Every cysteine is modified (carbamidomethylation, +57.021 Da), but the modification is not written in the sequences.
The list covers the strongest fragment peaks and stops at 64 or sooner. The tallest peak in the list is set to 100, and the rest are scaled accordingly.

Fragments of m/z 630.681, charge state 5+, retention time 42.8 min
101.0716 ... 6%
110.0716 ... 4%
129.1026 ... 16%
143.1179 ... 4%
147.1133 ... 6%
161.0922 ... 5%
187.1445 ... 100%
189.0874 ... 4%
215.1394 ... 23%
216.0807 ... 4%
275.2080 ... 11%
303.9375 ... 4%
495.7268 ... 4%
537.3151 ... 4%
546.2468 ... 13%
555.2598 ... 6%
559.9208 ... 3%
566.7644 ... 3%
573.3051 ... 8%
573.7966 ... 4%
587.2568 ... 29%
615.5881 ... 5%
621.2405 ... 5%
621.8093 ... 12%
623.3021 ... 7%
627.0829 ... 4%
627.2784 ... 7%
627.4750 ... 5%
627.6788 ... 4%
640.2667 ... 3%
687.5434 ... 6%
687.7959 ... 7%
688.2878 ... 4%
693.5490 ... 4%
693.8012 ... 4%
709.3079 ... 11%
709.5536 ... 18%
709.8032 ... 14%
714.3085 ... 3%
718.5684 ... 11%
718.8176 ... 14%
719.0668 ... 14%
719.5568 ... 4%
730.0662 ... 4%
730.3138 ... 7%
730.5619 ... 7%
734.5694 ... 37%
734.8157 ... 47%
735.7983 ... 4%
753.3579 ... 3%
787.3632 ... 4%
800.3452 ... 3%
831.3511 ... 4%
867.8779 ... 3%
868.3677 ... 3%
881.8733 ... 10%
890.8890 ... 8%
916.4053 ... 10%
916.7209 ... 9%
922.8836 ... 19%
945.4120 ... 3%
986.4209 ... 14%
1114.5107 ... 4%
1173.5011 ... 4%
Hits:
* TLTSGGHAEHEGKPYCNHPCYSAM(+15.99)FGPK - 90%
Modified residues: oxidation on M24
Elemental formula: C135H197N39O43S3
Monoisotopic mass: 3148.3590 Da
Precursor neutral mass: 3148.369 Da
Labelled peaks: {"110.07": "Imm-H", "129.10": "y1-H2O", "147.11": "y1", "187.14": "a2", "215.14": "b2", "555.26": "y10-CH4SO++", "587.26": "y10++", "615.59": "y15+++", "627.08": "p-H2O^5", "627.28": "p-NH3^5", "627.48": "p-NH3^5 13C", "627.68": "p-NH3^5 13C2", "753.36": "y7", "922.88": "y15++", "945.41": "y25+++", "1173.50": "y10"}

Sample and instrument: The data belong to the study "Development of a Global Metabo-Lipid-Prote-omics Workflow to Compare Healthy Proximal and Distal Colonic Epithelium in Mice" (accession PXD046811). The specimen is from Mus musculus. The sample: genotype: wild type; health: healthy. Cleavage enzyme: trypsin. The instrument was Q Exactive HF-X, and the fragmentation method was HCD.